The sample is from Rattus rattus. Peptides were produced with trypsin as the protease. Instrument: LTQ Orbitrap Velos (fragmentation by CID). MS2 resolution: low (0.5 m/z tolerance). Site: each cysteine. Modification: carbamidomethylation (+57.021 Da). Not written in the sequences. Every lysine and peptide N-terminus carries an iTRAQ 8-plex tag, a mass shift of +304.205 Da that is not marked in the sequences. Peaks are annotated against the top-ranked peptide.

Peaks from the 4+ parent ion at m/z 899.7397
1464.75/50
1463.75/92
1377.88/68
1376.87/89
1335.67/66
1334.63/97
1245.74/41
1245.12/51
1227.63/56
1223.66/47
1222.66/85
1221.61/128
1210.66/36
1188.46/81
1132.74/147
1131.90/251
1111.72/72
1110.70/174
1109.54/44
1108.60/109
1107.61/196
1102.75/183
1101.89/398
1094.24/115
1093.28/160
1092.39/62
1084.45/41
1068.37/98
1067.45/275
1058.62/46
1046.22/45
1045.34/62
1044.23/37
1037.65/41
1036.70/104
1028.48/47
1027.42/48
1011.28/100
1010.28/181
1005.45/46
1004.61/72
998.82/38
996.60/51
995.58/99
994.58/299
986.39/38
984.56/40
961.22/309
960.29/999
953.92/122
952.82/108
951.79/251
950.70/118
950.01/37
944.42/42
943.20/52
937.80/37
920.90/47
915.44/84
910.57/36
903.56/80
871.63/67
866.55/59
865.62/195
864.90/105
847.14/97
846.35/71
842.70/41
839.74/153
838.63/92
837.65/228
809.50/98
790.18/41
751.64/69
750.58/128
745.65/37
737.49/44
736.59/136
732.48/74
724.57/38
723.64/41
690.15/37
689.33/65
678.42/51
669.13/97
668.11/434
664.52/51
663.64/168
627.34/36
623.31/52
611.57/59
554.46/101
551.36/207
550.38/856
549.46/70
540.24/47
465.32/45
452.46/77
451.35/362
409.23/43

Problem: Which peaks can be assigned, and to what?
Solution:
451.35	y1
452.46	y1+i
465.32	b1
550.38	y2
551.36	y2+i
623.31	b3
663.64	y3
664.52	y3+i
668.11	b9^2
736.59	b4
737.49	b4+i
750.58	y4
751.64	y4+i
837.65	y5
838.63	y5+i
839.74	y13^2
865.62	b5
866.55	b5+i
903.56	b13^2
950.70	y6
960.29	b14^2
994.58	b6
995.58	b6+i
1010.28	y16^2
1067.45	y17^2
1101.89	b17-H2O^2
1107.61	b7
1108.60	b7+i
1110.70	b17^2
1131.90	y18^2
1188.46	y19^2
1221.61	b8
1222.66	b8+i
1334.63	b9
1335.67	b9+i
1376.87	y10
1377.88	y10+i
1463.75	b10
1464.75	b10+i

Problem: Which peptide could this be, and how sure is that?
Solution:
  CSALEELNLENNNISTLPESLLSSLVK, probability 99%

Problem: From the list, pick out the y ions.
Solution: y1, y2, y3, y4, y5, y6, y10, y13, y16, y17, y18 and y19.

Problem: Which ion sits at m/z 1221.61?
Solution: That peak, m/z 1221.61, is b8: the first 8 residues (CSALEELN), charge 1+.

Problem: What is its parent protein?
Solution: Leucine-rich repeat protein SHOC-2 (Shoc2, Q6AYI5, Rattus norvegicus), residues 306 to 332.